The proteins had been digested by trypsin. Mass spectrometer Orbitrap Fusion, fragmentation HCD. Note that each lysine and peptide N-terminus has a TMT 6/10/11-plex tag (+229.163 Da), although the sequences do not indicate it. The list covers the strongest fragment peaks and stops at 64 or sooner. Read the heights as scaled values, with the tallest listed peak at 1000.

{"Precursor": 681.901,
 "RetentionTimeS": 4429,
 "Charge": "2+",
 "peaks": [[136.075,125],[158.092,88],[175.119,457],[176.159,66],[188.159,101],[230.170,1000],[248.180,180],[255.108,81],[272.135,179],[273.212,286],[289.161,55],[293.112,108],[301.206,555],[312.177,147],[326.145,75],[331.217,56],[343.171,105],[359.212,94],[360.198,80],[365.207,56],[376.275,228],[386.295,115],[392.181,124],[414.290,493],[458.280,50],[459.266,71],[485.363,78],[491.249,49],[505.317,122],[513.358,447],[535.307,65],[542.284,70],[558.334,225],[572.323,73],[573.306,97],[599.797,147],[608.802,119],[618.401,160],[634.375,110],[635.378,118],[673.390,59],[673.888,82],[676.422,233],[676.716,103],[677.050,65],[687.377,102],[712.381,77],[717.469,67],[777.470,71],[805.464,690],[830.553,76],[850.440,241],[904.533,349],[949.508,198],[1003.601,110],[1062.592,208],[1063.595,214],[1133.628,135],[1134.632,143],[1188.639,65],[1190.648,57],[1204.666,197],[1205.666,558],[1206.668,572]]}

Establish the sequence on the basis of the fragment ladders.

The precursor has m/z 681.901 and charge 2+, which gives a neutral mass of 1361.787 Da.

The y ladder begins at 19.018 (water plus a proton) and is read from the C-terminus:
y1 175.119: +156.101 = R
y2 289.161: +114.042 = N
y3 360.198: +71.037 = A
y4 459.266: +99.068 = V
y5 558.334: +99.068 = V
y6 687.377: +129.043 = E
y7 850.440: +163.063 = Y
y8 949.508: +99.068 = V
y9 1062.592: +113.084 = L/I
Whole peptide (MH+) minus the last y ion: 300.20 = A with the terminal +229.16

b ladder from the N-terminus, baseline proton = 1.007:
b1 301.206: +300.199 = A with the terminal +229.16
b2 414.290: +113.084 = L/I
b3 513.358: +99.068 = V
b4 676.422: +163.064 = Y
b5 805.464: +129.042 = E
b6 904.533: +99.069 = V
b7 1003.601: +99.068 = V
Delta (MH+ - H2O - last b): 341.18 = a gap, left open

ALVYEVVANR, calculated mass 1361.787 Da, is the peptide that was matched. These steps cannot tell L from I.

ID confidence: firm
What each peak is: Imm-Y at 136.075 | y1-NH3 at 158.092 | y1 at 175.119 | whole tag at 230.170 | y2-NH3 at 272.135 | a1 at 273.212 | y2 at 289.161 | int(YE) at 293.112 | b1 at 301.206 | y3-NH3 at 343.171 | y3 at 360.198 | a2 at 386.295 | int(VYE) at 392.181 | b2 at 414.290 | y4 at 459.266 | a3 at 485.363 | int(VYEV) at 491.249 | b3 at 513.358 | y5 at 558.334 | prec-NH3^2 at 673.390 | prec-NH3^2 isotope at 673.888 | b4 at 676.422 | y6 at 687.377 | a5 at 777.470 | b5 at 805.464 | y7 at 850.440 | b6 at 904.533 | y8 at 949.508 | b7 at 1003.601 | y9 at 1062.592 | y9 isotope at 1063.595